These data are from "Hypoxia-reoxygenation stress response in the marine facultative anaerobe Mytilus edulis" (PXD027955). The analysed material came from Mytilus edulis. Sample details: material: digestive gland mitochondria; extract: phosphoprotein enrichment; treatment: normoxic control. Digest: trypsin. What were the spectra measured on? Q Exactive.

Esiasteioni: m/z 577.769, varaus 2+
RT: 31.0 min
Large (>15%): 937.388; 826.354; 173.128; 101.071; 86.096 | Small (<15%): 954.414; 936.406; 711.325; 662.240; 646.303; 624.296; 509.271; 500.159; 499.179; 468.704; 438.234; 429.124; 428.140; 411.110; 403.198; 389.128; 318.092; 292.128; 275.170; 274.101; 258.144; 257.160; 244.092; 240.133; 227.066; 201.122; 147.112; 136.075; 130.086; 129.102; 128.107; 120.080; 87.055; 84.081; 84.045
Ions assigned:
ion	m/z
y1 +K	147.11
y2 +Q	275.17
y3 +Y	438.23
y4 +A	509.27
y5 +D	624.30
y6 +S	711.33
y7 +D	826.35
y8 +Q	954.41
b2 +SI	201.12
y1-H2O	129.10
y1-NH3	130.09
y2-H2O	257.16
y2-NH3	258.14
y8-H2O	936.41
y8-NH3	937.39
y8-H2O^2	468.70
a2	173.13
internal QD	244.09
internal SDA	274.10
internal YQ	292.13
internal DSD	318.09
internal DSDA	389.13
Q-NH3 immonium	84.05
K-NH3 immonium	84.08
L/I immonium	86.10
Q immonium	101.07
Y immonium	136.08
First choice: SIQDSDAYQK
Match confidence: firm, 99%
Other contenders: none
Formula: C48H75N13O20
Explained intensity: 86%
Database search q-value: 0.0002
Protein: Tumor protein D54 (MEDL_47213, A0A8S3TTF4)
Residues: 105-114
Species: Mytilus edulis
Observed mass: 1153.523 Da
Stretches of unproven order: S1-I2